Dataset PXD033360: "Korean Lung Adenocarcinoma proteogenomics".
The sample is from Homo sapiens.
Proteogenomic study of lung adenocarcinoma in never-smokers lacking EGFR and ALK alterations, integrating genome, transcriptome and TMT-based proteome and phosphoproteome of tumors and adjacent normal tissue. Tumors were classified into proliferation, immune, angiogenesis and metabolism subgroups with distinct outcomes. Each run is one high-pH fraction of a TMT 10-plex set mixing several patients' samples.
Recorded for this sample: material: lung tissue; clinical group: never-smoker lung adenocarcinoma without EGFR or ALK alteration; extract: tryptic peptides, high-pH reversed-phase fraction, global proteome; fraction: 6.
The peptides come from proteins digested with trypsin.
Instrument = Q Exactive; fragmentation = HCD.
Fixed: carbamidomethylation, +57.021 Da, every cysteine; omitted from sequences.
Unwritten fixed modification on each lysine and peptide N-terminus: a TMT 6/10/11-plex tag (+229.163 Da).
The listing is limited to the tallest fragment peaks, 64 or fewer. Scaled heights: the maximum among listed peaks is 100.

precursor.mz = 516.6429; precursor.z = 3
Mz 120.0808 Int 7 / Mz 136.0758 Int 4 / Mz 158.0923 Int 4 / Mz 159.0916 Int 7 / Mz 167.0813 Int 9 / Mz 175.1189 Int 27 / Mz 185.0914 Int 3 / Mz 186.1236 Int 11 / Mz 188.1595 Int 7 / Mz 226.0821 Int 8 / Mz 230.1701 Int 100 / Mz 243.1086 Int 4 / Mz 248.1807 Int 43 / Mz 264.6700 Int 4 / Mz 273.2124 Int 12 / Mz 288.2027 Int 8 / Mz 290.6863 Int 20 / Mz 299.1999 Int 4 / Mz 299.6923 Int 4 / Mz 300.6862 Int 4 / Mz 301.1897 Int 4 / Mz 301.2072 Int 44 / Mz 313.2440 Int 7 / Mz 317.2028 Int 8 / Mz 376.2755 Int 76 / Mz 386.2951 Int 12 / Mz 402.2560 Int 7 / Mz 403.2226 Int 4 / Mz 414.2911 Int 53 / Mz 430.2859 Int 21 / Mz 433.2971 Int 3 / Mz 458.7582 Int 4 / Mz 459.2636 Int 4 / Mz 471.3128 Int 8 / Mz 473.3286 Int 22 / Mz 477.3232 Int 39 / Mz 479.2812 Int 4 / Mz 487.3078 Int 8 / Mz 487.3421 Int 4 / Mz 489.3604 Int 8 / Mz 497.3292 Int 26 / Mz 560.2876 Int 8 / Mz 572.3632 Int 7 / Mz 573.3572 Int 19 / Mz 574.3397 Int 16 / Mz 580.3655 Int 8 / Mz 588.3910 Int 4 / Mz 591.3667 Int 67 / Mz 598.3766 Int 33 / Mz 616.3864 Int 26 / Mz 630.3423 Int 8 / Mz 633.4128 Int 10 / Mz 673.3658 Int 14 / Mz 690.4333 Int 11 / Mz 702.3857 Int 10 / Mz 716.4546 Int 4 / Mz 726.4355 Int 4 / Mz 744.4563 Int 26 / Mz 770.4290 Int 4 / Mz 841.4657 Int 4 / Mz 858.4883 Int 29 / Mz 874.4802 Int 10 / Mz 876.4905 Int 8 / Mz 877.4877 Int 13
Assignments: 376.2755 y1 | 477.3232 y2 | 591.3667 y3 | 690.4333 y4 | 301.2072 b1 | 414.2911 b2 | 616.3864 b4 | 858.4883 b6 | 573.3572 y3-18 | 574.3397 y3-17 | 497.3292 b3-18 | 598.3766 b4-18 | 726.4355 b5-18 | 841.4657 b6-17 | 273.2124 a1 | 386.2951 a2 | 487.3421 a3 | 588.3910 a4 | 243.1086 int. QN | 230.1701 intact tag
Top hit: AITTQNVNTK, probability 99%
Modifications: only the fixed ones
Chemical formula: C61[13C]8H120N16[15N]2O21
Calculated mass: 1546.9085 Da
Backbone bonds with an ion: 7 of 9
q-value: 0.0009
Source protein: Mothers against decapentaplegic homolog 3 (SMAD3, P84022)
Order not fixed by the main ion series: Q5-N6